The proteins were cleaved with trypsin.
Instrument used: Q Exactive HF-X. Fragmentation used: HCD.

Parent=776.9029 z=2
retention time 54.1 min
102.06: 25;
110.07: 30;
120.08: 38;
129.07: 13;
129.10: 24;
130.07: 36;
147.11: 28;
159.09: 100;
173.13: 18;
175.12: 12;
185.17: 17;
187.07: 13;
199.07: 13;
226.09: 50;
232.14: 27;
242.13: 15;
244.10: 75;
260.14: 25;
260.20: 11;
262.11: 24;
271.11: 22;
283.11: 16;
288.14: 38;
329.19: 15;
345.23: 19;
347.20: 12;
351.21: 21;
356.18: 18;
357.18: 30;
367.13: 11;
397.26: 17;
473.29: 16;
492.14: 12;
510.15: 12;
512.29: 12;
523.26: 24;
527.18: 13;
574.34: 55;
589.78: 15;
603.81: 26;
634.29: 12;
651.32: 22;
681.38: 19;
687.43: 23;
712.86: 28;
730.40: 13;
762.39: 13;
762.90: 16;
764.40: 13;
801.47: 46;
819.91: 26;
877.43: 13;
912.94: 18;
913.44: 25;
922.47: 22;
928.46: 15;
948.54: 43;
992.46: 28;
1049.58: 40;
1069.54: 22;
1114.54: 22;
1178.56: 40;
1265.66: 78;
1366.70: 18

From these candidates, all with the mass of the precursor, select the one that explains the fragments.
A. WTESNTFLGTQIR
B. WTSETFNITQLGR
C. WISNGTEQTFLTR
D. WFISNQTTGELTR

Choose B, WTSETFNITQLGR. Series b and y, matched ions: 7 for A, 12 for B, 2 for C and 3 for D.

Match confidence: near certain, 99%
Peak annotations:
Imm-E	102.06
Imm-F	120.08
Imm-W	159.09
y1	175.12
y2	232.14
a2	260.14
b2	288.14
internal NIT	329.19
y3	345.23
y4	473.29
y5	574.34
y6	687.43
y7	801.47
y8	948.54
y9	1049.58
y11	1265.66
y12	1366.70
Likely interfering peptide: SSSIWDM[+15.9949]AFDHLK (2+, m/z 776.87): y1 147.11, y2 260.20, b3 262.11, y3 397.26, y4 512.29, y6 730.40, y7 877.43, y8 992.46